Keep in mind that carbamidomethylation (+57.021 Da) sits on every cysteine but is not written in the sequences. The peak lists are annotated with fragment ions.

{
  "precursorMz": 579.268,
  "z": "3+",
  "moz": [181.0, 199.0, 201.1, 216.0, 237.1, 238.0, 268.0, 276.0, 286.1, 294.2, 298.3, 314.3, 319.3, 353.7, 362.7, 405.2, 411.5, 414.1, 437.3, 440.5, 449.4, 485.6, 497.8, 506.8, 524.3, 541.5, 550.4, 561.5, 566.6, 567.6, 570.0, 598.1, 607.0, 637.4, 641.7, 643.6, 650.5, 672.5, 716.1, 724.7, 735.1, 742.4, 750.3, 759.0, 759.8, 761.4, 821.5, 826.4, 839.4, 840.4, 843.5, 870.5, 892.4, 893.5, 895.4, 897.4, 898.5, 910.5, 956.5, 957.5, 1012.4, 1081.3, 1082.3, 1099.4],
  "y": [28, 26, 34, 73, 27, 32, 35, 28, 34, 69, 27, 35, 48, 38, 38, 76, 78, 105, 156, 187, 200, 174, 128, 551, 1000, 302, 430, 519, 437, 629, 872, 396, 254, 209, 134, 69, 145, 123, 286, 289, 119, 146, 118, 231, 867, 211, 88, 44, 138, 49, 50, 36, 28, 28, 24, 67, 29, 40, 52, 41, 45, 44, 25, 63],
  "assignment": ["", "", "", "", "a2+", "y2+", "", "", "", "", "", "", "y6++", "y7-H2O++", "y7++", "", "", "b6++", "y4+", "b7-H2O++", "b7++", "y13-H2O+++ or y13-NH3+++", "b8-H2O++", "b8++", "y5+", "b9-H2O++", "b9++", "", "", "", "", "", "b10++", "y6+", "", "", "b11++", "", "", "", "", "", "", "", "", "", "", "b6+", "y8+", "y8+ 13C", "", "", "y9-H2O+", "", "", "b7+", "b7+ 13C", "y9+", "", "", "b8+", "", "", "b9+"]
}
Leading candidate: TYHM(+15.99)YNADSISAQSK(+4.03), probability 0.99
Mods: oxidation on M4 and a SILAC label on K15
Monoisotopic mass: 1734.7821 Da
Share of listed intensity explained: 42%
Cleavages seen: 7 of 14
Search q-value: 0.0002
Observed mass: 1734.782 Da
Residues the ladder does not order: T1-N6, A12-Q13, S14-K15

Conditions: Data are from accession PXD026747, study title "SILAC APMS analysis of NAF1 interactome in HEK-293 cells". In terms of species, the sample is from Homo sapiens. Conditions of this sample: strain: Flp-In T-REx 293; material: cells; time: 3 h induction. Digest: trypsin. MS used: LTQ Orbitrap Elite. Fragment tolerance: 0.5 m/z.